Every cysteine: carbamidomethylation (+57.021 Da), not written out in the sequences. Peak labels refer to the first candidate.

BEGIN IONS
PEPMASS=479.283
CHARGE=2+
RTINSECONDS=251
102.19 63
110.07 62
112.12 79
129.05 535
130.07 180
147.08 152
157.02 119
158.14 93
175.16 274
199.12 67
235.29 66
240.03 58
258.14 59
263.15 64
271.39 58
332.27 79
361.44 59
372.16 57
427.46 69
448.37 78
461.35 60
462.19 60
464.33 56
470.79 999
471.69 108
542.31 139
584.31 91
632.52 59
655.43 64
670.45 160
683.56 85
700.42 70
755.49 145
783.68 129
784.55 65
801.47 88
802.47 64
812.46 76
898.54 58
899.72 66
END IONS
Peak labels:
m/z 175.16: y1 +R
m/z 700.42: y6
m/z 801.47: y7 +T
m/z 258.14: b2 +RT
m/z 372.16: b3 +N
m/z 542.31: b5 +VA
m/z 670.45: b6 +Q
m/z 240.03: b2-H2O
m/z 129.05: a1
m/z 755.49: a7
Match: RTNVAQIR (near certain, 99%)
PTMs: none; Molecular formula: C39H72N16O12; Backbone bonds with an ion: 6 of 7; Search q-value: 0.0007; Protein match: AMP deaminase 1 (AMPD1, P23109)

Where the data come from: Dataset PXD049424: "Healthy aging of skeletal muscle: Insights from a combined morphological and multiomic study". The analysed material came from Homo sapiens. The sample: material: skeletal muscle biopsy; clinical group: healthy (no neuromuscular disorder); extract: whole tissue protein lysate, tryptic digest. The peptides result from digestion with trypsin. The peptide ions were fragmented by HCD; the mass spectrometer was Orbitrap Fusion Lumos. Expect fragment mass errors of up to 0.5 m/z.